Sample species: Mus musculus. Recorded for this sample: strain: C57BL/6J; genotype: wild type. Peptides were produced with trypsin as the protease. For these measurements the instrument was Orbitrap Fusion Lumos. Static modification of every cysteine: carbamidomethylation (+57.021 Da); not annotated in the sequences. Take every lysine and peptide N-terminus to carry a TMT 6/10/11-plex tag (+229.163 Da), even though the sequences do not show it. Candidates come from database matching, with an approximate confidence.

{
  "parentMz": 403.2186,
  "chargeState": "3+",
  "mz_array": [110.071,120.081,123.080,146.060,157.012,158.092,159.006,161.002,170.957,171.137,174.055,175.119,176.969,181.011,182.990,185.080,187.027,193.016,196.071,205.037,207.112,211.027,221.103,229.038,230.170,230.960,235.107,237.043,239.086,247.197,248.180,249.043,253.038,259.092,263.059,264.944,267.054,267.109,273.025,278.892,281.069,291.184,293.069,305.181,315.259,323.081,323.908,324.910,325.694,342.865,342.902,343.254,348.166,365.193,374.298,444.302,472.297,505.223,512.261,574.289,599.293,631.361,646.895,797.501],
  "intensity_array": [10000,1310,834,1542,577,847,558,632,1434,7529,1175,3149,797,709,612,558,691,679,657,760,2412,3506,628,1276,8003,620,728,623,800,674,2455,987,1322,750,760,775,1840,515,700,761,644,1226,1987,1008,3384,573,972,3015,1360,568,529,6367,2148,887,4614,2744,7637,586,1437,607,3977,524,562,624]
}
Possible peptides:
  IEHSFW[+3.9949]R (confidence 90%)
PTMs: oxidation to kynurenine on W6; Molecular formula: C53[13C]4H83N14[15N]O14; Precursor mass error: -0.7 ppm; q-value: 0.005; Measured neutral mass: 1206.634 Da; Stretches of unproven order: none
Fragment ions: immonium H 110.07, immonium F 120.08, y(1)-NH3 158.09, y(1) 175.12, intact tag 230.17, b(3) 2+ 305.18, a(1) 315.26, b(1) 343.25, y(2)-NH3 348.17, y(2) 365.19, a(2) 444.30, b(2) 472.30, y(3) 512.26, y(4) 599.29